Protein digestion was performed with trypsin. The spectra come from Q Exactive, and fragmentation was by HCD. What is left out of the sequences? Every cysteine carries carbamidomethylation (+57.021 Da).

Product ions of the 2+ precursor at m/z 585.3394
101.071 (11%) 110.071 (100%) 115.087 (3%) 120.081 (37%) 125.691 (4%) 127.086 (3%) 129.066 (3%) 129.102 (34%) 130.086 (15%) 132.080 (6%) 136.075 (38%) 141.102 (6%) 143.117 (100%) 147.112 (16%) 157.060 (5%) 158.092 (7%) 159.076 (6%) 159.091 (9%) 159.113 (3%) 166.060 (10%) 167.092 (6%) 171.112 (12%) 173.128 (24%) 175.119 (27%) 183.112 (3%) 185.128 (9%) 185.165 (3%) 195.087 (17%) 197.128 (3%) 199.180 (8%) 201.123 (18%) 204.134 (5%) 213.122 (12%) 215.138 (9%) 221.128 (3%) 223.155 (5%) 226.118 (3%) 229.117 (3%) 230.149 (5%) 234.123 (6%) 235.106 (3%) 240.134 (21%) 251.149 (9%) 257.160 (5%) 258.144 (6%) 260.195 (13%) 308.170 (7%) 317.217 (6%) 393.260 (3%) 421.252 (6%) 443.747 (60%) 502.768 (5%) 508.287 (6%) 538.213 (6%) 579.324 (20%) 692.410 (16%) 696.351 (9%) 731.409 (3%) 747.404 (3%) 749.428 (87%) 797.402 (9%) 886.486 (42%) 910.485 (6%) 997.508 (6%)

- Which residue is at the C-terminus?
  R, that is, arginine.

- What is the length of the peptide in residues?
  The peptide has 11 residues.

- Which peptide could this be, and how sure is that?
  {"GLIHGIASFVR": "very strong"}

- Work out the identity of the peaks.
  {"110.071": "imm(H)", "120.081": "imm(F)", "143.117": "a2", "158.092": "y1-17", "159.076": "internal AS", "167.092": "internal HG-28", "171.112": "b2", "175.119": "y1", "185.128": "internal IA", "195.087": "internal HG", "223.155": "internal IH-28", "235.106": "internal SF", "251.149": "internal IH", "257.160": "y2-17", "308.170": "internal IHG", "393.260": "a4", "421.252": "b4", "443.747": "y8^2", "508.287": "y4", "579.324": "y5", "692.410": "y6", "749.428": "b8", "886.486": "y8"}

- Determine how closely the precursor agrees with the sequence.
  m/z calculated: 585.3431. Resulting error: -6.3 ppm.

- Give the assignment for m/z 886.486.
  That peak, m/z 886.486, is y8: the last 8 residues (HGIASFVR), charge 1+.

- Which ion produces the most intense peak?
  m/z 110.071 is imm(H): the immonium ion of histidine.